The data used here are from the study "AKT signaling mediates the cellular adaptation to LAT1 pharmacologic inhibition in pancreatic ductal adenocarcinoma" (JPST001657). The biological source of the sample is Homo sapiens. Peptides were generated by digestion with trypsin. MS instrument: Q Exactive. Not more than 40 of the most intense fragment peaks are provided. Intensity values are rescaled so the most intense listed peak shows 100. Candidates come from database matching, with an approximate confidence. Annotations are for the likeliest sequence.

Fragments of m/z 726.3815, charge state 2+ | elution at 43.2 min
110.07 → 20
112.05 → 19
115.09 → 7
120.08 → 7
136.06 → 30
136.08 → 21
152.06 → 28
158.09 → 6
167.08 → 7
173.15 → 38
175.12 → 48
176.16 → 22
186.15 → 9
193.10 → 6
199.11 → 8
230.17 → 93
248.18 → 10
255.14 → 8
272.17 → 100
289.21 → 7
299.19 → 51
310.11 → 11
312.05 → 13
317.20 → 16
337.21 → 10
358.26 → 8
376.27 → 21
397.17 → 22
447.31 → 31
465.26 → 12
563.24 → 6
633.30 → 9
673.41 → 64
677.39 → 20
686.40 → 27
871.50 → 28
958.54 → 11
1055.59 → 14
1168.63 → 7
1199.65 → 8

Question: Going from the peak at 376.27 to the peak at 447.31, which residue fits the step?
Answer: Gap: 71.04 | Match: alanine (A) | Residue mass: 71.04

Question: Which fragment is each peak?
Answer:
230.17 intact tag
337.21 y4^2+
358.26 y1-H2O
376.27 y1
397.17 b1
447.31 y2
563.24 b3-H2O
673.41 y4
677.39 precursor-H3PO4^2+
871.50 y6
958.54 y7
1055.59 y8

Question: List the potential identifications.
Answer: [+229.1629]-S[+79.9663]PSPTPEAK[+229.1629]
Probability: 99%

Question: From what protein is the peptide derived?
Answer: SWI/SNF complex subunit SMARCC2 (SMARCC2, Q8TAQ2), residues 304 to 312.